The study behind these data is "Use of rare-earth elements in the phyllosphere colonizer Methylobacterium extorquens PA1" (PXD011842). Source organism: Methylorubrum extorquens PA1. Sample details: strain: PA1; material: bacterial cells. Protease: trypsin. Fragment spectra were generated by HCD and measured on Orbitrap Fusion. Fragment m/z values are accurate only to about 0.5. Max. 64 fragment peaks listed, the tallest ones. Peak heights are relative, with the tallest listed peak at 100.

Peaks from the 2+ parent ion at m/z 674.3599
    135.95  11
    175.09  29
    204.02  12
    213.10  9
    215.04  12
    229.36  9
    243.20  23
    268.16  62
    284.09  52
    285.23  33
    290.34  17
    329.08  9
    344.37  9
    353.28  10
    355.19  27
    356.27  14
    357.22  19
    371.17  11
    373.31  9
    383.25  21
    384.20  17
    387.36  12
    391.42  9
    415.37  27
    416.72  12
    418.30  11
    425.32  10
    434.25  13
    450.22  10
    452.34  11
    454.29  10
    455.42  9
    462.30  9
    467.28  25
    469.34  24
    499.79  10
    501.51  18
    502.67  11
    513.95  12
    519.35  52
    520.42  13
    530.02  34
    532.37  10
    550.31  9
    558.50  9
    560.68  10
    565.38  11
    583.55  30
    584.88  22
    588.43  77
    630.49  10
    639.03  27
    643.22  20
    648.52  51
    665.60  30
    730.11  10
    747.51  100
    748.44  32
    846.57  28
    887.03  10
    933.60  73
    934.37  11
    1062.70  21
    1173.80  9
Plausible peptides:
- ATLESVVETKDR | 99%
Formula: C56H98N16O22
Precursor mass error: +0.8 ppm
Share of listed intensity explained: 47%
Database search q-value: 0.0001
Protein: Outer membrane protein assembly factor BamA (bamA, A0A2N9ASX0)
Measured neutral mass: 1346.705 Da
Order not fixed by the main ion series: none
Ions assigned: 175.09: y(1)+; 290.34: y(2)+; 387.36: a(4)+; 415.37: b(4)+; 418.30: y(3)+; 519.35: y(4)+; 520.42: y(4)+ iso1; 530.02: b(10)++; 588.43: y(10)++; 639.03: y(11)++; 648.52: y(5)+; 665.60: precursor-H2O++; 747.51: y(6)+; 748.44: y(6)+ iso1; 846.57: y(7)+; 933.60: y(8)+; 1062.70: y(9)+; 1173.80: b(11)+